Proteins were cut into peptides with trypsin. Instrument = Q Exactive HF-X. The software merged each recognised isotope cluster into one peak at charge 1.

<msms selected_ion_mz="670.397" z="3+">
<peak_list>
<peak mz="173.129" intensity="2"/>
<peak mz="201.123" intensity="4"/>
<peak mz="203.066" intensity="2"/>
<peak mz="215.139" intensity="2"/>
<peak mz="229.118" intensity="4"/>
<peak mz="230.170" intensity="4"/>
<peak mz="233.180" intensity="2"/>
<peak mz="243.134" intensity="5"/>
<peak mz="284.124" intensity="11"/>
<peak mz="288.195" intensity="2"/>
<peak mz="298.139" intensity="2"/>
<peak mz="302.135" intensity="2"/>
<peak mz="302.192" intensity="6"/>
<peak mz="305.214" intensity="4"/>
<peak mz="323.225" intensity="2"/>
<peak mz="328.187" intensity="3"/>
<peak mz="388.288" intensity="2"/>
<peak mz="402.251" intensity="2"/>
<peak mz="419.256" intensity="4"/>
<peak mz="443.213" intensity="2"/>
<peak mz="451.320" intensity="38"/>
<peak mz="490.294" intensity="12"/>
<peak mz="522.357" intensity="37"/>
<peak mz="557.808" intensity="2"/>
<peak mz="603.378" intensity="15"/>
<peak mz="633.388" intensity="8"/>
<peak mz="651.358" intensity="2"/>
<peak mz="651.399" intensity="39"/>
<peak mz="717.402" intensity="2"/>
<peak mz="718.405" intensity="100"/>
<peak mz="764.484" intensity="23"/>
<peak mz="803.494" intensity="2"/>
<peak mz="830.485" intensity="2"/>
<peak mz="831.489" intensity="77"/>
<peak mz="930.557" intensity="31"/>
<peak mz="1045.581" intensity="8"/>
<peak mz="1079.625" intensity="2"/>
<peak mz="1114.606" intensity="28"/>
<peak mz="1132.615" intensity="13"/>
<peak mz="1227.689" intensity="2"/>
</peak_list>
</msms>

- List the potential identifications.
  (tmtpro)-NAIDIVDSLLEAK(tmtpro)
P(correct): 99%
Alternative assignments: none found

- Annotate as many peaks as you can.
  y1 (451.320), y2 (522.357), y3 (651.399), y4 (764.484), y7 (1079.625), b1 (419.256), b2 (490.294), b3 (603.378), b4 (718.405), b5 (831.489), b6 (930.557), b7 (1045.581), b8 (1132.615), y3-H2O (633.388), b8-H2O (1114.606), b9-H2O (1227.689), a5 (803.494), internal SL-CO (173.129), internal SL (201.123), internal DS (203.066), internal LE-CO (215.139), internal ID (229.118), internal LE (243.134), internal VDS-H2O (284.124), internal VDS (302.135), internal DIV (328.187), internal DIVD (443.213), cleaved tag (305.214)